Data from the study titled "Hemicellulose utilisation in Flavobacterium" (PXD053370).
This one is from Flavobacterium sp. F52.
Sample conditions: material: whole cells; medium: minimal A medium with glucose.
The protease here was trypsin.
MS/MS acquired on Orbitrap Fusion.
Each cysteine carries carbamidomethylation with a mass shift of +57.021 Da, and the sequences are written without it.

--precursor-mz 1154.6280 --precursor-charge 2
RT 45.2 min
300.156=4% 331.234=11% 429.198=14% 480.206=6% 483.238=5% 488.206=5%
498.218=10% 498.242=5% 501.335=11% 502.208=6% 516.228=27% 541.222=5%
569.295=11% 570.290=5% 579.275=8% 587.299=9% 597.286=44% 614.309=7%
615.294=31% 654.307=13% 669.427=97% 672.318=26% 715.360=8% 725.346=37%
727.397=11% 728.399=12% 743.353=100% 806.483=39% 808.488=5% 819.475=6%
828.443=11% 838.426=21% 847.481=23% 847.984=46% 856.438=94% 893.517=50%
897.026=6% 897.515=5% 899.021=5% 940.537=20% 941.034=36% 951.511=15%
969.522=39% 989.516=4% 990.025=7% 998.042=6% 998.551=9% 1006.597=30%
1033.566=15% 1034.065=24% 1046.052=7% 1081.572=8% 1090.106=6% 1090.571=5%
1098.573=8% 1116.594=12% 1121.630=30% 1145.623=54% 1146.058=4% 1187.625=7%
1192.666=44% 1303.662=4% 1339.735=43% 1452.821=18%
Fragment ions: 331.234 is y3 +IAK, 501.335 is y5 +GL, 669.427 is y7 +PA, 806.483 is y8 +H, 893.517 is y9 +S, 1006.597 is y10 +I, 1121.630 is y11 +D, 1192.666 is y12 +A, 1339.735 is y13 +F, 1452.821 is y14 +L, 847.481 is y17++ +GAI, 897.026 is y18++ +V, 940.537 is y19++ +S, 998.042 is y20++ +D, 1033.566 is y21++ +A, 1090.106 is y22++ +I, 429.198 is b4, 516.228 is b5 +S, 615.294 is b6 +V, 672.318 is b7 +G, 743.353 is b8 +A, 856.438 is b9 +I, 969.522 is b10 +L, 1116.594 is b11 +F, 1187.625 is b12 +A, 989.516 is b20++, 1046.052 is b21++ +I, 1081.572 is b22++ +A, 498.218 is b5-H2O, 597.286 is b6-H2O, 654.307 is b7-H2O, 725.346 is b8-H2O, 838.426 is b9-H2O, 951.511 is b10-H2O, 1098.573 is b11-H2O, 587.299 is a6, 715.360 is a8, 828.443 is a9, 1145.623 is prec-H2O++, 300.156 is int. IAD, 847.984 is y17++ isotope, 941.034 is y19++ isotope, 990.025 is b20++ isotope, 998.551 is y20++ isotope, 1034.065 is y21++ isotope
Peptide call: Q(+0.98)IADSVGAILFADISHPAGLIAK
Probability: 99%
Lower-ranked matches: none in contention
Theoretical neutral mass: 2307.2474 Da
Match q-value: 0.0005
Measured neutral mass: 2307.241 Da